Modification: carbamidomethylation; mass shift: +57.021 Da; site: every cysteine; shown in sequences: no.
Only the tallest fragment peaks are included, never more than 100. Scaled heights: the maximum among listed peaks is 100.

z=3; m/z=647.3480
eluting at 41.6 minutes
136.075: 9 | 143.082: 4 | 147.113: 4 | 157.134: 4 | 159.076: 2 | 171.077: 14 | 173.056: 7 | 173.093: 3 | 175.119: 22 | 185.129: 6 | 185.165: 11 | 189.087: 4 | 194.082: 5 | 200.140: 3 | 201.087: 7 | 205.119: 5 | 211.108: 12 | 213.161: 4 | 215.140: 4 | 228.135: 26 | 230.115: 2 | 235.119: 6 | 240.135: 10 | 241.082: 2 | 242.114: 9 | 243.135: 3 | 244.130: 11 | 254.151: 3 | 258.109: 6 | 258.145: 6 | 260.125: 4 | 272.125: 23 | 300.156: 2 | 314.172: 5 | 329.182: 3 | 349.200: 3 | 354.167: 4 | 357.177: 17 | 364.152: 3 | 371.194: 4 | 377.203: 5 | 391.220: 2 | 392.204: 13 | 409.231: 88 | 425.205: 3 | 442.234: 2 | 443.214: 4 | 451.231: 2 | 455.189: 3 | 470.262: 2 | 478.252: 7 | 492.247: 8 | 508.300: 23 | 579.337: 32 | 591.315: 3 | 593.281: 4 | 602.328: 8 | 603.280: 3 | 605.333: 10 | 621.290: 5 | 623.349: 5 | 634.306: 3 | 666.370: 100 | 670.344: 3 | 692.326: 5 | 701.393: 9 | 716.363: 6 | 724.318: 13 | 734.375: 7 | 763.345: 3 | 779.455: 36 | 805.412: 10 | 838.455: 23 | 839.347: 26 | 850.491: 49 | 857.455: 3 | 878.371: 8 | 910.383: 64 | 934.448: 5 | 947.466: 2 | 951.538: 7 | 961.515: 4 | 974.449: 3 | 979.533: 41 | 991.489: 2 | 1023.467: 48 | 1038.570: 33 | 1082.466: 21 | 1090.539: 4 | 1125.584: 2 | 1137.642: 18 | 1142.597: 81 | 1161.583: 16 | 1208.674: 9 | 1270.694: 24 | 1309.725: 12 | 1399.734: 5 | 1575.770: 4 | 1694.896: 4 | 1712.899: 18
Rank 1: VQELAEKYEALSAVPHR, probability 99%
Mods: none; Calculated mass: 1939.0163 Da; Precursor error: +3.0 ppm; Share of listed intensity explained: 58%; Backbone bonds with an ion: 14 of 16; Protein match: Pyridoxal phosphate homeostasis protein (FUT82_16385, A0A0B7GYT0); Protein positions: 59-75; Measured neutral mass: 1939.022 Da
Peak assignments: 136.075: Y immonium; 157.134: internal-LA-CO; 159.076: internal-SA; 173.093: internal-AE-CO; 175.119: y1+; 185.129: internal-LA; 200.140: a2+; 201.087: internal-AE; 205.119: y3++; 211.108: b2-NH3+; 215.140: internal-EL-CO; 228.135: b2+; 230.115: internal-QE-CO; 235.119: internal-PH; 240.135: internal-EK-H2O; 243.135: internal-EL; 258.109: internal-QE; 258.145: internal-EK; 314.172: internal-ELA; 329.182: a3+; 357.177: b3+; 364.152: internal-YEA; 371.194: internal-QEL; 391.220: y3-H2O+; 392.204: y3-NH3+; 409.231: y3+; 442.234: internal-QELA; 443.214: internal-ELAE; 470.262: b4+; 492.247: internal-AEKY; 508.300: y4+; 579.337: y5+; 666.370: y6+; 670.344: b6+; 779.455: y7+; 850.491: y8+; 979.533: y9+; 1090.539: b9+; 1142.597: y10+; 1161.583: b10+; 1270.694: y11+; 1399.734: y12+; 1694.896: y15-H2O+; 1712.899: y15+
Likely also present: DGVIADMDTTEK, 2+, precursor 647.80. Ions: 147.113: y1+; 173.056: b2+; 272.125: b3+; 377.203: y3+; 478.252: y4+; 593.281: y5+; 724.318: y6+; 839.347: y7+; 910.383: y8+; 1023.467: y9+

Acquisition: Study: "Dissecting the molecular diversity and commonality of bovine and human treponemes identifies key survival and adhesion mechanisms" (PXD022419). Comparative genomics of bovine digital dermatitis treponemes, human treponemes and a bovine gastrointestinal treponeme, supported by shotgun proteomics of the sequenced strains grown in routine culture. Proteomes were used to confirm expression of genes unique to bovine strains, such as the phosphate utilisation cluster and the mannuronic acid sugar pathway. Recorded for this sample: organism: Treponema phagedenis; material: cell pellet. Proteolytic enzyme: trypsin. Run on Q Exactive.